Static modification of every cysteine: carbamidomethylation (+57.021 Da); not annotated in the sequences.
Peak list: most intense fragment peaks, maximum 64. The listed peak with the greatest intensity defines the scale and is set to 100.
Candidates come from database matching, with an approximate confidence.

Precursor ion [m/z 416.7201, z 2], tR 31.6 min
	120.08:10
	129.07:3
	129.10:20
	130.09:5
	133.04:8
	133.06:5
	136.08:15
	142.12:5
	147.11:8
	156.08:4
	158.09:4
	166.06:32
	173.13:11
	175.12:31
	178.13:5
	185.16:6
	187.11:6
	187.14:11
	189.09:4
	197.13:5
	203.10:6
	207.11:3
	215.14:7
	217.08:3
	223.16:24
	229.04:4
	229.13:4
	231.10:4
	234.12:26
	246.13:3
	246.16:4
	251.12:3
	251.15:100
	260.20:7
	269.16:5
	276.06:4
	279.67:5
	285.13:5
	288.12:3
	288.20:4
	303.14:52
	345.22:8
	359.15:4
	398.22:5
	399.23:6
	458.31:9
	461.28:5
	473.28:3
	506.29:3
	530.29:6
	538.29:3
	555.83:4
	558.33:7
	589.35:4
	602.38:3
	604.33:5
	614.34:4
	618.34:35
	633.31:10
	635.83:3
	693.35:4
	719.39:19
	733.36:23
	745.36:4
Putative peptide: VDCLVAR
Est. probability: 99%
Modifications: only the fixed ones; Calculated monoisotopic mass: 831.4273 Da; Mass error: -2.0 ppm; Intensity explained: 20%; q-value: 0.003; Organism: Homo sapiens
Fragment ions: y5 = 618.34, y1 = 175.12, y6 = 733.36, y4 = 458.31, y3 = 345.22, Imm-C(cam) = 133.04, a2 = 187.11, y2-17 = 229.13, y2 = 246.16, y1-17 = 158.09

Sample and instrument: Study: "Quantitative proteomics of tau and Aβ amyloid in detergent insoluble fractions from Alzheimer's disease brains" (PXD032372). Taxonomy: Homo sapiens. Enzyme used for proteolysis: trypsin. Acquisition details: instrument Orbitrap Eclipse, fragmentation HCD.